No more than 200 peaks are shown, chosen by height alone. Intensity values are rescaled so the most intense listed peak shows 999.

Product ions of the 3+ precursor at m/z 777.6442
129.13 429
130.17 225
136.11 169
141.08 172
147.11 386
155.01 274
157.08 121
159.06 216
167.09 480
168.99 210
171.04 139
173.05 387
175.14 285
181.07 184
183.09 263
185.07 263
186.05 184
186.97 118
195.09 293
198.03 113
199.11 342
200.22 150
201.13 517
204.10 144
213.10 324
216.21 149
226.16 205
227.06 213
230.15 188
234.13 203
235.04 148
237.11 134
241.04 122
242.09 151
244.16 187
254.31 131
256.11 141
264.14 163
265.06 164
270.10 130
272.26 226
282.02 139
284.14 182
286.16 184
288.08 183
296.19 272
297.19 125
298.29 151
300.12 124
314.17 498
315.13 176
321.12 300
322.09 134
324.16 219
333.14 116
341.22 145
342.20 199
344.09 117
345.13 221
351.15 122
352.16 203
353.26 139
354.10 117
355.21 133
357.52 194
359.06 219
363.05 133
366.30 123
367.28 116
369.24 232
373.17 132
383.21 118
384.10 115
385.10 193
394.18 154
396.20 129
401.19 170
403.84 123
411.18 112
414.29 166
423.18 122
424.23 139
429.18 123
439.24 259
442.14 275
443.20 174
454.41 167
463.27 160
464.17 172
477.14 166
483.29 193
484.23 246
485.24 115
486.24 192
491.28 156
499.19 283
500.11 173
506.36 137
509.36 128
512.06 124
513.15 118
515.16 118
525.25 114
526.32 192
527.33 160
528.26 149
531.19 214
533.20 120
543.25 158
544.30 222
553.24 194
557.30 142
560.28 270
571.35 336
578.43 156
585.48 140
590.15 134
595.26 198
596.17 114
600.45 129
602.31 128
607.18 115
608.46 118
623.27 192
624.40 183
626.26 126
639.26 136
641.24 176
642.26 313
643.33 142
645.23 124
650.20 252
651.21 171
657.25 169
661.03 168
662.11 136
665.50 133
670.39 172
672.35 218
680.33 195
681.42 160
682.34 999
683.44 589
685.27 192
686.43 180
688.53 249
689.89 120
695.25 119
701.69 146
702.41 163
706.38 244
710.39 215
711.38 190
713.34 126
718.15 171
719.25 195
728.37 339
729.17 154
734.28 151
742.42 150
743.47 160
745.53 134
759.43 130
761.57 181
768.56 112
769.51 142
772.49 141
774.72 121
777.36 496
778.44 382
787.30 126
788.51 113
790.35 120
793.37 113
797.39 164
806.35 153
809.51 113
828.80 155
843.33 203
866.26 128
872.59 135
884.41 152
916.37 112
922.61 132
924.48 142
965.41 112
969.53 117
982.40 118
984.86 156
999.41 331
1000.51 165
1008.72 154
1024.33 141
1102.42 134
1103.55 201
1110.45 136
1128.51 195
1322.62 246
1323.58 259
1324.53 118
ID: EAAPDTGAEPS[Phospho]PEDSDPTYSSK
Chance of being right: 95%
Modified residues: phosphorylation on S11
Explained intensity: 17%
Cleavages seen: 12 of 21
Protein's organism: Mus musculus
Order not shown by the fragments: E1-A2, A3-P4, D5-G7, E9-P12, P17-Y19
Assignments: 147.11: y1 | 234.13: y2 | 321.12: y3 | 682.34: y6 | 797.39: y7 | 884.41: y8 | 999.41: y9 | 1128.51: y10 | 201.13: b2 | 369.24: b4 | 642.26: b7 | 713.34: b8 | 602.31: b12^2+ | 129.13: y1-H2O | 183.09: b2-H2O | 351.15: b4-H2O | 695.25: b8-H2O | 173.05: a2 | 244.16: a3 | 484.23: y4 or b5 | 924.48: y17^2+ or b18^2+ | 136.11: Y immonium | 643.33: b7 M+1

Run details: Sample from Mus musculus. MS instrument: Orbitrap Fusion Lumos. The fragment scans are low resolution (about ±0.5 m/z).